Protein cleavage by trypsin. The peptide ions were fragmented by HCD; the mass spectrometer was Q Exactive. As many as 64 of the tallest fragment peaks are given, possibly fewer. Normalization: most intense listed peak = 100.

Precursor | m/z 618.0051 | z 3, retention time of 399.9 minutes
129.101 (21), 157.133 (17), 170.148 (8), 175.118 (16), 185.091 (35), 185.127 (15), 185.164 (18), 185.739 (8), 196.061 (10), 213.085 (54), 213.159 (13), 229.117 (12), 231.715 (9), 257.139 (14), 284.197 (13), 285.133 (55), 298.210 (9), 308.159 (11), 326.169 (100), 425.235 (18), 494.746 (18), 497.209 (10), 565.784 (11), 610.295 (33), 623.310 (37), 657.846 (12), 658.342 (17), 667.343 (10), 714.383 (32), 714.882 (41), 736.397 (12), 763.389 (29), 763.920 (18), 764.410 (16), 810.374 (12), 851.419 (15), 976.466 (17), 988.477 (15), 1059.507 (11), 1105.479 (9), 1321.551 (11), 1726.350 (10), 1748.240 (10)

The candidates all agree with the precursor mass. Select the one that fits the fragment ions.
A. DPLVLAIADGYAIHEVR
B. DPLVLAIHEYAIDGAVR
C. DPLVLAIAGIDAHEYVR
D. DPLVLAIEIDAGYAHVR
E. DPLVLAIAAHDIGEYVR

E (DPLVLAIAAHDIGEYVR). The b and y ions that match come to 9 for A, 8 for B, 9 for C, 8 for D and 14 for E.

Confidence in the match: 99%
Matched peaks: y1 +R at 175.12, y5 at 623.31, y6 +I at 736.40, y7 +D at 851.42, y8 +H at 988.48, y8(2+) at 494.75, y9 +A at 1059.51, y10(2+) +A at 565.78, y12(2+) +AI at 657.85, y13(2+) +L at 714.38, y14(2+) +V at 763.92, b2 +DP at 213.09, b3 +L at 326.17, b4 +V at 425.24, b3-H2O at 308.16, a2 at 185.09, int. LA-CO at 157.13, int. LA at 185.13, int. LV-CO at 185.16, int. LV at 213.16, int. DI at 229.12, int. VLA at 284.20, int. LAI at 298.21, y12(2+) 13C at 658.34, y13(2+) 13C at 714.88